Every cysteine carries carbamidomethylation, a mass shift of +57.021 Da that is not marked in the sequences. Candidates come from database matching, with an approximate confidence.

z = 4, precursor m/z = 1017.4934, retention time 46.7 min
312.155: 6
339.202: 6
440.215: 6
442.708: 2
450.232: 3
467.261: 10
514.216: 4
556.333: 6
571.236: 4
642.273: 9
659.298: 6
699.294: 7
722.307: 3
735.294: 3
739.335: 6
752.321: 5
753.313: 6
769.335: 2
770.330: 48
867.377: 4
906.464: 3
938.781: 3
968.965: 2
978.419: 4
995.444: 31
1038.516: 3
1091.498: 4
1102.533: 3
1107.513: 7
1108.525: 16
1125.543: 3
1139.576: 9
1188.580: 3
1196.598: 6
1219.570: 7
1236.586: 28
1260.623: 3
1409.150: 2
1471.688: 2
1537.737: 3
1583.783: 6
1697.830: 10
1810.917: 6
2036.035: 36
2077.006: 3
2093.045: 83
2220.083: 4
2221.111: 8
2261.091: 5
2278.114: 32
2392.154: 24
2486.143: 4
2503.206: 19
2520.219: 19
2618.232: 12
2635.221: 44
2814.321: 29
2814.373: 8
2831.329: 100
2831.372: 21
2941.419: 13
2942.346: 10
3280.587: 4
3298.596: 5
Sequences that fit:
1. APDTEQQPQIQPVDQNGQGPQLNGQENSGNLVEQRPR (firm)
Mods: none | Elemental formula: C167H268N56O63 | Calculated monoisotopic mass: 4065.9489 Da | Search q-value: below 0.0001 | Protein match: Uncharacterized protein (SMACR_06808, A0A8S8ZMI6) | Protein positions: 402-438 | Observed mass: 4065.944 Da | Order not fixed by the main ion series: A1-E5, P12-V13, P20-Q21, G24-E33, Q34-R37
Explained peaks:
  312.155 int(PVD)
  339.202 int(PQI)
  440.215 int(QPVD)
  467.261 int(QPQI)
  514.216 b5
  556.333 y4
  571.236 int(PDTEQ)
  642.273 b6
  699.294 int(PDTEQQ)
  752.321 b7-H2O
  753.313 b7-NH3
  770.330 b7
  867.377 b8
  978.419 b9-NH3
  995.444 b9
  1038.516 y19-NH3^2
  1091.498 b10-NH3
  1102.533 y20-NH3^2
  1108.525 b10
  1139.576 y21^2
  1196.598 y22^2
  1219.570 b11-NH3
  1236.586 b11
  1260.623 y23^2
  1471.688 y27-NH3^2
  1583.783 y14
  1697.830 y15
  1810.917 y16
  2036.035 y18
  2093.045 y19
  2221.111 y20
  2261.091 y21-NH3
  2278.114 y21
  2392.154 y22
  2503.206 y23-NH3
  2520.219 y23
  2618.232 y24-NH3
  2635.221 y24
  2814.373 y26-NH3
  2831.372 y26
  2941.419 y27-H2O
  3280.587 y30-NH3

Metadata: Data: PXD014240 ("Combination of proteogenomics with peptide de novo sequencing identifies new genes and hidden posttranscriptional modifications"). The sample comes from Sordaria macrospora. Sample details: strain: R19027 (wild type); genotype: wild type; genome: PRJNA391581; material: mycelium; time: 7 days; medium: BMM liquid medium; method: trypsin digestion, pH 8. The proteins underwent trypsin digestion.